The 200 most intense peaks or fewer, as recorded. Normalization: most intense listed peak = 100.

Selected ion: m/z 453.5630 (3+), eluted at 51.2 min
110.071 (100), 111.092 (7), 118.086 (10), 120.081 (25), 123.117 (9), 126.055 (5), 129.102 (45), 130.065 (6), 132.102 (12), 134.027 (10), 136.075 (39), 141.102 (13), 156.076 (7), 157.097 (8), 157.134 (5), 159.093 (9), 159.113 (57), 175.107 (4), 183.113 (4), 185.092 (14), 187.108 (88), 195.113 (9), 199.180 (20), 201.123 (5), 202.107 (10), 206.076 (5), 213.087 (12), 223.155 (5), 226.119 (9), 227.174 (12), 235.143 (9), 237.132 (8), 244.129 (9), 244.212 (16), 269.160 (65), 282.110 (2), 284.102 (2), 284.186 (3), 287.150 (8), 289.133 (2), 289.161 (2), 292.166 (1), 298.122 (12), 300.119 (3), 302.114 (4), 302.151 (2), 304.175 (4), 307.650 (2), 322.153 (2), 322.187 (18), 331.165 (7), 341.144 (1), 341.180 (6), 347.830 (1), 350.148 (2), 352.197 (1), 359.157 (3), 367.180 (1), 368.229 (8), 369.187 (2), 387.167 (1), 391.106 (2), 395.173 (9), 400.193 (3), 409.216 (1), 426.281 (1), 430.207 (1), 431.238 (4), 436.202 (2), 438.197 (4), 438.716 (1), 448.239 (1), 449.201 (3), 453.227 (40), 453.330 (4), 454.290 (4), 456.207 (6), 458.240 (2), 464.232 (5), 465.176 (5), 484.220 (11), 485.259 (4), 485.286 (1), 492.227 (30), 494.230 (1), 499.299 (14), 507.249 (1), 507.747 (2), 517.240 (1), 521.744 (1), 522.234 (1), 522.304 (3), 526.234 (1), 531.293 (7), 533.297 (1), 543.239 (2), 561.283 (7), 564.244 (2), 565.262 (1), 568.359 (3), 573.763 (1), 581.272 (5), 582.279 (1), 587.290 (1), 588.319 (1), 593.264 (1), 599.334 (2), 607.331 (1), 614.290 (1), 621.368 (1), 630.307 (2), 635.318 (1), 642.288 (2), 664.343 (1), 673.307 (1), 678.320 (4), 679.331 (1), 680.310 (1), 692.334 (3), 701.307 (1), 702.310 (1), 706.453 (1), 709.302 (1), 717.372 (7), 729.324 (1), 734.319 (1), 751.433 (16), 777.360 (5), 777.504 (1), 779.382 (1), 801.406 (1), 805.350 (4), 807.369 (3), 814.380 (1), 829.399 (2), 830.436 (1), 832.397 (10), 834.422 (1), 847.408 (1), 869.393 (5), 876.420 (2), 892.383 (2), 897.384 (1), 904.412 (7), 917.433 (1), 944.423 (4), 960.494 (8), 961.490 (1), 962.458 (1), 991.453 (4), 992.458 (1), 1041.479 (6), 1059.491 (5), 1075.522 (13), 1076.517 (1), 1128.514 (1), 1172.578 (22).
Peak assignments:
y1 +L: 132.102
y2 +H: 269.160
y3 +V: 368.229
y4 +Y: 531.293
y5 +W: 717.372
y6 +D: 832.397
y7 +K: 960.494
y8 +D: 1075.522
y9 +P: 1172.578
y10²⁺ +S: 630.307
b2 +VS: 187.108
b8: 991.453
b10²⁺ +VH: 614.290
a2: 159.113
internal SP-CO: 157.097
internal SP: 185.092
internal PD: 213.087
internal DK: 244.129
internal SPD-H2O: 282.110
internal SPD: 300.119
internal DW: 302.114
internal WY-CO: 322.153
internal PDK: 341.180
internal WY: 350.148
internal DKD: 359.157
internal KDW: 430.207
internal PDKD: 456.207
internal DWY: 465.176
internal DWYV: 564.244
internal PDKDW: 642.288
internal PDKDWY: 805.350
immonium H: 110.071
immonium Y: 136.075
immonium W: 159.093
y7+i: 961.490
b8+i: 992.458
y8+i: 1076.517
Assignment: VSPDKDWYVHL [confident]
Mods: none
Formula: C64H91N15O18
Monoisotopic mass: 1357.6667 Da
Precursor error: +0.4 ppm
Share of listed intensity explained: 48%
Bonds covered: 10 of 10
Source protein: Huntingtin (HTT, P42858)
Organism: Homo sapiens

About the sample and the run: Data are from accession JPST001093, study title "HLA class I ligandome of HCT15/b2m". The sample derives from Homo sapiens. Protease treatment was omitted before the peptides were measured. The experiment used Q Exactive as its mass spectrometer.